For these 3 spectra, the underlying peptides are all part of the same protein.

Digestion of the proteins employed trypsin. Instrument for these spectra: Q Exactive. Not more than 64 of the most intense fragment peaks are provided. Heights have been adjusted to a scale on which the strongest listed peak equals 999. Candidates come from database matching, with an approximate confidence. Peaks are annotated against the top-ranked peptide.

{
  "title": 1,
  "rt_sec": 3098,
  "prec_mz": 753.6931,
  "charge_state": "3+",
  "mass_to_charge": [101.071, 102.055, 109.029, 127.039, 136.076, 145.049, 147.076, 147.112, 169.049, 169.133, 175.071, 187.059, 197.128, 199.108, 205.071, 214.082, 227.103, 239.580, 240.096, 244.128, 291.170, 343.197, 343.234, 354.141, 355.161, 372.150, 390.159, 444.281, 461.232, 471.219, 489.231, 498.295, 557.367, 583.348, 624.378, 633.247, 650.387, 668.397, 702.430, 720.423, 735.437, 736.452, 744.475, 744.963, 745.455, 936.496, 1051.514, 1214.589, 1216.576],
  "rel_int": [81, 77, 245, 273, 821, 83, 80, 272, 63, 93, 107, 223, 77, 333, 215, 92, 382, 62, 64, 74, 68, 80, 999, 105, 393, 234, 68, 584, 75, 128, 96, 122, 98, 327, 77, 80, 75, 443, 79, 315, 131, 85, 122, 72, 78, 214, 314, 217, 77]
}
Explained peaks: 147.112 is y1 +K; 343.234 is y3 +PV; 444.281 is y4 +T; 557.367 is y5 +L; 720.423 is y6 +Y; 936.496 is y8 +SE; 1051.514 is y9 +D; 1214.589 is y10 +Y; 175.071 is b2 +SS; 390.159 is b5 +GSA; 489.231 is b6 +V; 702.430 is y6-18; 214.082 is b3-18; 372.150 is b5-18; 471.219 is b6-18; 147.076 is a2; 461.232 is a6; 169.133 is int(PV-28); 197.128 is int(PV); 199.108 is int(TP); 227.103 is int(PE); 355.161 is int(PEQ); 633.247 is int(PEQYD); 101.071 is Q immonium; 102.055 is E immonium; 136.076 is Y immonium
Candidates, best first:
1) SSGSAVTTPEQYDSEYLTPVK | 0.99

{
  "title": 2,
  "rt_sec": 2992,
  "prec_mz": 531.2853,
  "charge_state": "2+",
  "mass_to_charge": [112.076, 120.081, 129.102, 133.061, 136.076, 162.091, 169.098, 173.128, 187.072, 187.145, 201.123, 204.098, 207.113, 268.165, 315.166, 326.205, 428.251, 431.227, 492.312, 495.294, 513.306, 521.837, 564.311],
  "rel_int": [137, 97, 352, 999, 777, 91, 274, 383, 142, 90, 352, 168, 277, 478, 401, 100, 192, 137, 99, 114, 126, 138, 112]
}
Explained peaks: 133.061 is y1 +N; 204.098 is y2 +A; 201.123 is b2 +TV; 315.166 is b3 +N; 428.251 is b4 +L; 187.072 is y2-17; 173.128 is a2; 169.098 is int(PA); 268.165 is int(PAV); 431.227 is int(PAVY); 136.076 is Y immonium
Candidates, best first:
1) TVNLPAVYAN | 0.99

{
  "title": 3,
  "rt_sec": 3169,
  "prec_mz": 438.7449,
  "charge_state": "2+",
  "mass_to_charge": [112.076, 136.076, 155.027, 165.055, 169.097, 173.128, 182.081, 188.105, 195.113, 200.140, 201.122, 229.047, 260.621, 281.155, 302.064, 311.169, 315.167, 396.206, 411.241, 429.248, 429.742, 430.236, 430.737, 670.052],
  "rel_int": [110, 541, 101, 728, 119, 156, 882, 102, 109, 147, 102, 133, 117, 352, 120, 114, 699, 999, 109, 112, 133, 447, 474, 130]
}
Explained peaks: 182.081 is y1 +Y; 281.155 is y2 +V; 201.122 is b2 +TV; 315.167 is b3 +N; 173.128 is a2; 429.742 is parent-18^2; 430.236 is parent-17^2; 169.097 is int(PA); 136.076 is Y immonium; 430.737 is parent-17^2 isotope
Candidates, best first:
1) TVNLPAVY | 0.95

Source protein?
Aspergillopepsin-1 (pepA, P41748, Aspergillus fumigatus).

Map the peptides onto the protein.
TVNLPAVY (44-51), TVNLPAVYAN (44-53), SSGSAVTTPEQYDSEYLTPVK (71-91).

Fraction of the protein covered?
31 out of 395 residues (8%).